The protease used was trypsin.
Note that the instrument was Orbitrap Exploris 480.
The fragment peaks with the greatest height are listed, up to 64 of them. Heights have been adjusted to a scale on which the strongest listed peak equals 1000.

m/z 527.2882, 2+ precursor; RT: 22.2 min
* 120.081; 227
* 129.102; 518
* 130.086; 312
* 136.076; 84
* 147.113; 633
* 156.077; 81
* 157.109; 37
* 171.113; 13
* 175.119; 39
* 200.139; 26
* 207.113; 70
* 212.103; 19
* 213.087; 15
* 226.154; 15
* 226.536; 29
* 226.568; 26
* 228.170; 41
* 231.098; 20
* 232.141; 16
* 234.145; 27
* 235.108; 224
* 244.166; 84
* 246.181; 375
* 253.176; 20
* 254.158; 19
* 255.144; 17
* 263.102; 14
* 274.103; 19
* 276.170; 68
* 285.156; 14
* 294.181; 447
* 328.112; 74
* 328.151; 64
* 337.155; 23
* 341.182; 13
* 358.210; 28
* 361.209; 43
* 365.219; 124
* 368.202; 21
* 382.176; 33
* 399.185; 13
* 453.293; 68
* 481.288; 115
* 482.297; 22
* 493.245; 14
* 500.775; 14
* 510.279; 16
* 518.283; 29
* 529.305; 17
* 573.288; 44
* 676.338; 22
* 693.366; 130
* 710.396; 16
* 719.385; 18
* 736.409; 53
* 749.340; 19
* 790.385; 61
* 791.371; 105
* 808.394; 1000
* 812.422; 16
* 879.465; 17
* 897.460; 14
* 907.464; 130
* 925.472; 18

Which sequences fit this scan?
RPNIPDDVK
Reliability: 99%

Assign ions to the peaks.
129.10 y1-H2O
130.09 y1-NH3
147.11 y1
212.10 internal PN
213.09 internal PD
228.17 y2-H2O
232.14 b4-H2O 2+
246.18 y2
254.16 b2
328.11 internal PDD
361.21 y3
368.20 b3
453.29 a4
481.29 b4
518.28 precursor-H2O 2+
573.29 y5
676.34 b6-NH3
693.37 b6
790.39 b7-H2O
791.37 b7-NH3
808.39 b7
879.47 y8-H2O
897.46 y8
907.46 b8

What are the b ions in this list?
b2, b3, b4, b6, b7 and b8.

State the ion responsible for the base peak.
Identity of m/z 808.394: b7 - the first 7 residues (RPNIPDD), charge 1+.